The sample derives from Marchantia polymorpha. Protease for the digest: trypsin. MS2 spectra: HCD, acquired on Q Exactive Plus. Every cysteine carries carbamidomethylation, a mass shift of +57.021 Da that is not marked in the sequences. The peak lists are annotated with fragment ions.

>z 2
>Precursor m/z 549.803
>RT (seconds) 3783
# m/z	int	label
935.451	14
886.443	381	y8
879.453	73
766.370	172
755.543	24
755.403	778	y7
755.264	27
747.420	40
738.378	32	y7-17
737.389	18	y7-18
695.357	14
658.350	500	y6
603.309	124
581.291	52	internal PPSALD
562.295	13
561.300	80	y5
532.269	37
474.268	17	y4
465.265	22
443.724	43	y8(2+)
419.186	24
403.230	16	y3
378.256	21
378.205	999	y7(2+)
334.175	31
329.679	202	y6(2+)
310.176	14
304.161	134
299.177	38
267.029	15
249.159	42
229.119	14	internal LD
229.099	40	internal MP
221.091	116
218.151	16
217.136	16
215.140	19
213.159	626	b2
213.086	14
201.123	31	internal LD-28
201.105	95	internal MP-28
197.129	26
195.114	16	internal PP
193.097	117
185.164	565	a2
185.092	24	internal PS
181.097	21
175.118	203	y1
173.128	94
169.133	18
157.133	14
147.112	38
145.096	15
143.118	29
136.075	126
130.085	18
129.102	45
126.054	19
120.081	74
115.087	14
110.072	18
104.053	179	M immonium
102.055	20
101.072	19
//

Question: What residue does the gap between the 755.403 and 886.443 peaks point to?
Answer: Spacing 131.040 -> methionine (M), residue mass 131.040.

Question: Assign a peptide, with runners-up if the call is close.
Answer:
#1 VIMPPSALDR (secure)
Probable second peptide in the scan: GYLYAIDER (2+, m/z 550.28): 221.091 [b2] | 304.161 [y2] | 334.175 [b3] | 419.186 [y3] | 532.269 [y4] | 603.309 [y5] | 766.370 [y6] | 879.453 [y7]